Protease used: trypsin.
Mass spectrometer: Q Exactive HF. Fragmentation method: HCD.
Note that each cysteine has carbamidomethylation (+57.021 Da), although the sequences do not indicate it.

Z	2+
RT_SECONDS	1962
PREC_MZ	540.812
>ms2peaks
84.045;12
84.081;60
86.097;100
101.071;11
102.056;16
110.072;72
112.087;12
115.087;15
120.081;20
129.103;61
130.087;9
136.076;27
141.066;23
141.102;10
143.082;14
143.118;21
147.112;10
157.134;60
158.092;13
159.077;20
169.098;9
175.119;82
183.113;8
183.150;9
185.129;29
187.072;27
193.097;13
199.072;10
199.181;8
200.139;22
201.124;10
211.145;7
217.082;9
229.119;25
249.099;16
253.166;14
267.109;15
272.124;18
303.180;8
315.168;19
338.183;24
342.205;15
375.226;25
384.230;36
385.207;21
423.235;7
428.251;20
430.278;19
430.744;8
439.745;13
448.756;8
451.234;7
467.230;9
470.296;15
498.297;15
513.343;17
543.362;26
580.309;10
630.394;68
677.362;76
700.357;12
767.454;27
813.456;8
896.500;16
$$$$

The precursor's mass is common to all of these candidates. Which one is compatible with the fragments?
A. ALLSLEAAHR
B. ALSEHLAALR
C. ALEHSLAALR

The answer is C, ALEHSLAALR.

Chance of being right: 99%
Annotated peaks:
m/z 84.05: imm(E-18)
m/z 86.10: imm(L/I)
m/z 102.06: imm(E)
m/z 110.07: imm(H)
m/z 112.09: imm(R-17)
m/z 115.09: int AA-28
m/z 143.08: int AA
m/z 157.13: a2
m/z 158.09: y1-17
m/z 175.12: y1
m/z 183.11: int SL-18
m/z 185.13: b2
m/z 201.12: int SL
m/z 249.10: int EH-18
m/z 267.11: int EH
m/z 338.18: int HSL
m/z 375.23: y7-18^2+
m/z 384.23: y7^2+
m/z 423.24: a4
m/z 430.28: y4
m/z 439.75: y8-18^2+
m/z 448.76: y8^2+
m/z 451.23: b4
m/z 543.36: y5
m/z 630.39: y6
m/z 767.45: y7
m/z 896.50: y8